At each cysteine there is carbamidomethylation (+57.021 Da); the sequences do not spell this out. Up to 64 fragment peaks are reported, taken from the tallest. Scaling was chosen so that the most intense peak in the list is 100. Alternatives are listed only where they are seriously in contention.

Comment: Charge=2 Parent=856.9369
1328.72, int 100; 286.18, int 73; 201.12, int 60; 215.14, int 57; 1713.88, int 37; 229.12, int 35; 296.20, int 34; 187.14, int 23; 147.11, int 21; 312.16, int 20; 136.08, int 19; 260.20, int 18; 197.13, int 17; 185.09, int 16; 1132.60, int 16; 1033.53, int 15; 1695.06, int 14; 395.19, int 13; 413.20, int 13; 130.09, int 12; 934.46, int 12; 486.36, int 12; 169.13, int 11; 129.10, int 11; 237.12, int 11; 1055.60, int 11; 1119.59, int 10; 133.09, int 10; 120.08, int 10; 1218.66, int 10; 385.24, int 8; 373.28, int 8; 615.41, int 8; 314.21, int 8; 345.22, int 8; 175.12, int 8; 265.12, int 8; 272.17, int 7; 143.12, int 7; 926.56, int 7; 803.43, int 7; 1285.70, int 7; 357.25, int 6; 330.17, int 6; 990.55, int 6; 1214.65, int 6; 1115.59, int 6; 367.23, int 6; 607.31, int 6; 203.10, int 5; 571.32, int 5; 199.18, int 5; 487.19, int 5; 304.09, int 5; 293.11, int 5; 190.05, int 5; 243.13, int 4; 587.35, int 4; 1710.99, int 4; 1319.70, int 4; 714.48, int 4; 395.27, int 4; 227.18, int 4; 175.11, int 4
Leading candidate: DLTTYEEM(ox)VELLLK
Assignment confidence: confident
Modifications: oxidation on M8 | Cleavages seen: 10 of 13 | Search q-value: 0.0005 | Protein: Transient receptor potential cation channel protein painless (LOC118267414, A0A9R0D1Z4) | Residues: 149-162 | Protein's organism: Spodoptera frugiperda | Order taken from the database: D1-L2, T4-Y5, E7-M8
Labelled peaks:
1328.72, int 100 n/a; 286.18, int 73 n/a; 201.12, int 60 a(2)+; 215.14, int 57 n/a; 1713.88, int 37 n/a; 229.12, int 35 b(2)+; 296.20, int 34 n/a; 187.14, int 23 n/a; 147.11, int 21 y(1)+; 312.16, int 20 b(3)-H2O+; 136.08, int 19 immonium Y; 260.20, int 18 y(2)+; 197.13, int 17 n/a; 185.09, int 16 n/a; 1132.60, int 16 n/a; 1033.53, int 15 n/a; 1695.06, int 14 n/a; 395.19, int 13 n/a; 413.20, int 13 b(4)-H2O+; 130.09, int 12 y(1)-NH3+; 934.46, int 12 n/a; 486.36, int 12 y(4)+; 169.13, int 11 n/a; 129.10, int 11 y(1)-H2O+; 237.12, int 11 n/a; 1055.60, int 11 y(9)-CH4SO+; 1119.59, int 10 y(9)+; 133.09, int 10 n/a; 120.08, int 10 n/a; 1218.66, int 10 y(10)-CH4SO+; 385.24, int 8 n/a; 373.28, int 8 y(3)+; 615.41, int 8 y(5)+; 314.21, int 8 n/a; 345.22, int 8 n/a; 175.12, int 8 n/a; 265.12, int 8 n/a; 272.17, int 7 n/a; 143.12, int 7 n/a; 926.56, int 7 y(8)-CH4SO+; 803.43, int 7 n/a; 1285.70, int 7 n/a; 357.25, int 6 n/a; 330.17, int 6 b(3)+; 990.55, int 6 y(8)+; 1214.65, int 6 n/a; 1115.59, int 6 n/a; 367.23, int 6 n/a; 607.31, int 6 n/a; 203.10, int 5 n/a; 571.32, int 5 n/a; 199.18, int 5 n/a; 487.19, int 5 n/a; 304.09, int 5 n/a; 293.11, int 5 n/a; 190.05, int 5 n/a; 243.13, int 4 n/a; 587.35, int 4 n/a; 1710.99, int 4 n/a; 1319.70, int 4 y(11)-CH4SO+; 714.48, int 4 y(6)+; 395.27, int 4 n/a; 227.18, int 4 n/a; 175.11, int 4 n/a

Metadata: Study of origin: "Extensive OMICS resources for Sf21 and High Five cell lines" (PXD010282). The study covers Spodoptera frugiperda and Trichoplusia ni. Sample conditions: strain: Sf21; material: cells; extract: tryptic peptides, high pH reversed-phase prefractionated; method: MaxQuant Andromeda peak list, HCD FTMS. The protease used was trypsin. Fragment m/z values are singly charged equivalents where a charge could be assigned, and as recorded otherwise.